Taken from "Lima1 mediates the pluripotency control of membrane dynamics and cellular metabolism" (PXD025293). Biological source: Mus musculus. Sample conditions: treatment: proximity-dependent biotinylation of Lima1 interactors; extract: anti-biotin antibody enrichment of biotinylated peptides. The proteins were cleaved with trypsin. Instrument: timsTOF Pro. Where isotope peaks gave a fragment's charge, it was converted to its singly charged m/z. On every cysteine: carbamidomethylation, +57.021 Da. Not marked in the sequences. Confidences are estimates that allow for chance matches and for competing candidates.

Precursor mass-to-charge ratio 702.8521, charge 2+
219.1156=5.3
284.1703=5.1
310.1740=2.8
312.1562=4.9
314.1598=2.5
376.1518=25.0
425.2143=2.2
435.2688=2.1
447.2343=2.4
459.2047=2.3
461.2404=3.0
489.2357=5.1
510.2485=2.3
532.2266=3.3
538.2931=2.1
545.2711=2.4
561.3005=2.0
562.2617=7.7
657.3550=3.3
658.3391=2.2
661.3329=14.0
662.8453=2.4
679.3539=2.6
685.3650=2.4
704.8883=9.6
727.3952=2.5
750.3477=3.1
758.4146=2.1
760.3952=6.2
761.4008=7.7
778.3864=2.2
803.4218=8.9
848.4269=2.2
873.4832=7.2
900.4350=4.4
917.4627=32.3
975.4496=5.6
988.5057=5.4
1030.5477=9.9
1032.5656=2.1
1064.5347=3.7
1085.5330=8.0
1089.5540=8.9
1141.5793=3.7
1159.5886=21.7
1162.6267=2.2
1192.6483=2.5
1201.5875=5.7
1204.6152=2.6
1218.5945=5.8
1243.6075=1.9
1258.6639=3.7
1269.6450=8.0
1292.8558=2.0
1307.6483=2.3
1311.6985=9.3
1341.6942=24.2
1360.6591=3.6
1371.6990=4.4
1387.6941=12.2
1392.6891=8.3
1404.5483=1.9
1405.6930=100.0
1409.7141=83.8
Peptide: SVETDIVVDHYK (probable, 90%)
Molecular formula: C62H97N15O22
Mass error: -2.6 ppm
Source protein: Heat shock protein 75 kDa, mitochondrial (Trap1, Q9CQN1)
Residues: 551-562
Observed mass: 1403.690 Da
Ion assignments: 661.33 y5, 1089.55 y9, 562.26 y4, 873.48 y7, 760.40 y6, 1218.59 y10, 1201.59 y10-NH3, 988.51 y8, 532.23 b5, 310.17 y2, 447.23 y3